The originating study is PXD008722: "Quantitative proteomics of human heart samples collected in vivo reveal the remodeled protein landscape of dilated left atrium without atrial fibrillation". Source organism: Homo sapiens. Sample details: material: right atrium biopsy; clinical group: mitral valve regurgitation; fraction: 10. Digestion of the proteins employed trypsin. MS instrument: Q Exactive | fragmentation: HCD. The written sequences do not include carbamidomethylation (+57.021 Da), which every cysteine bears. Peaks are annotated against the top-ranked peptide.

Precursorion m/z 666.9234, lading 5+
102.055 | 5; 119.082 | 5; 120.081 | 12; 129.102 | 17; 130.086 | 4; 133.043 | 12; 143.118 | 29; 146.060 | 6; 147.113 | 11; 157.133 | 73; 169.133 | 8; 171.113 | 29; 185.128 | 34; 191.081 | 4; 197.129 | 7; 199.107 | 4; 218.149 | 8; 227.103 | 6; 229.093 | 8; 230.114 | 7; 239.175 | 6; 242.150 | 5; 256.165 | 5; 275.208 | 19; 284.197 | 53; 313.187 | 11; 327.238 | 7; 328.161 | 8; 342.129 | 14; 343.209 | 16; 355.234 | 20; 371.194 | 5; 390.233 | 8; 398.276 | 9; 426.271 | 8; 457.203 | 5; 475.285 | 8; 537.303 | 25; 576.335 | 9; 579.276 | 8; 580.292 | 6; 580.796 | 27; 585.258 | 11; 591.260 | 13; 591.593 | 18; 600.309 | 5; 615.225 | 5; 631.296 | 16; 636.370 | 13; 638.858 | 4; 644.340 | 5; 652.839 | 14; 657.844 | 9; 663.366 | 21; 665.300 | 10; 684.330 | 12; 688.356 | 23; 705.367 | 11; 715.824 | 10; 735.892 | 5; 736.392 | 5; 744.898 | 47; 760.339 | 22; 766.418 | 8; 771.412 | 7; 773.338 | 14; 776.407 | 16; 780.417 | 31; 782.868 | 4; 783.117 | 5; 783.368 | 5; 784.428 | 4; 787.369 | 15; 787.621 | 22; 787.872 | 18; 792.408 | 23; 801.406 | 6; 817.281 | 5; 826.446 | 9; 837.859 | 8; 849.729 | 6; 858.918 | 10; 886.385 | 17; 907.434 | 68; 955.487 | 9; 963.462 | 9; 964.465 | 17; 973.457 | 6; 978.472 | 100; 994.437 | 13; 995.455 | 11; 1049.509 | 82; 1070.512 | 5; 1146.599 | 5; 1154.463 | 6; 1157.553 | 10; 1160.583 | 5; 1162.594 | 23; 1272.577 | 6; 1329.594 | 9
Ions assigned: 157.133 (a2+), 744.898 (b15++), 185.128 (b2+), 780.417 (b16++), 537.303 (y4+), 275.208 (y2+), 591.593 (y15+++ 13C), 129.102 (y1-H2O+), 886.385 (y15++), 773.338 (y13++), 342.129 (internal PED), 591.260 (y15+++), 636.370 (y5+), 120.081 (imm F), 147.113 (y1+), 715.824 (y12++), 1157.553 (y9+), 665.300 (y11++), 1329.594 (y11+), 826.446 (y6+), 955.487 (y7+), 579.276 (y9++), 766.418 (b8-H2O+), 837.859 (y14++), 390.233 (y3+), 771.412 (b16-H2O++), 1272.577 (y10+), 849.729 (y23+++), 1070.512 (y8+), 736.392 (b15-NH3++), 615.225 (internal PEDTGD), 735.892 (b15-H2O++), 102.055 (imm E), 638.858 (b13++), 784.428 (b8+), 130.086 (y1-NH3+)
Peptide call: AITQGNKAPARPAPDAPEDTGDSDEW[Trp->Kynurenin]VFDKK
Certainty: fairly high, 90%
Lower-ranked matches: none found
PTMs: oxidation to kynurenine on W26
Formula: C143H220N40O52
Calculated mass: 3329.5800 Da
Error: +0.2 ppm
Share of listed intensity explained: 34%
Bonds covered: 19 of 30
Protein match: Myosin-binding protein C, cardiac-type (MYBPC3, Q14896)
Position in protein: 686-716
Taxon: Homo sapiens
Measured neutral mass: 3329.581 Da
Residues the ladder does not order: A1-I2, T3-A8, P9-A13, P14-D15